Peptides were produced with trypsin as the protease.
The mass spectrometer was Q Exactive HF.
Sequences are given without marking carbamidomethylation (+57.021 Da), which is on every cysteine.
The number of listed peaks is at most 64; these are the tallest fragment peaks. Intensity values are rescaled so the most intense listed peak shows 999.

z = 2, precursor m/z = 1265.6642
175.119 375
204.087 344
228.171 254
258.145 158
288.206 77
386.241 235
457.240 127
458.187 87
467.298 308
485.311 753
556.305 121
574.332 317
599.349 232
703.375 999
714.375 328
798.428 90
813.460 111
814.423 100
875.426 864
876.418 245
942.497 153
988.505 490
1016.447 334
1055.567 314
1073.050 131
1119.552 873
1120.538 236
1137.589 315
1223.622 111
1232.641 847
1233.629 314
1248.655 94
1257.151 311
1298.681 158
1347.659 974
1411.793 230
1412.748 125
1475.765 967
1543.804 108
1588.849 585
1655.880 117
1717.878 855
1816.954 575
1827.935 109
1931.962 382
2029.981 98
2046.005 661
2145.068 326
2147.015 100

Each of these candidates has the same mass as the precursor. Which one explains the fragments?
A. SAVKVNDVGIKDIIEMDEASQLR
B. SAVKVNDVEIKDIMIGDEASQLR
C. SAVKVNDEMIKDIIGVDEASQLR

Option B: SAVKVNDVEIKDIMIGDEASQLR. Matches among the b and y ions: 17 for A, 29 for B and 15 for C.

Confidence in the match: almost certain
Interpreted peaks:
175.12  y1+
228.17  internal VK
258.15  b3+
288.21  y2+
386.24  b4+
457.24  internal KVND
458.19  internal NDVE
467.30  b5-H2O+
485.31  b5+
574.33  y5+
599.35  b6+
703.38  y6+
714.38  b7+
813.46  b8+
875.43  y8+
942.50  b9+
988.51  y9+
1055.57  b10+
1073.05  y19++
1119.55  y10+
1232.64  y11+
1257.15  parent-NH3++
1298.68  b12+
1347.66  y12+
1411.79  b13+
1475.77  y13+
1588.85  y14+
1655.88  b15+
1717.88  y15+
1816.95  y16+
1827.94  b17+
1931.96  y17+
2046.01  y18+
2145.07  y19+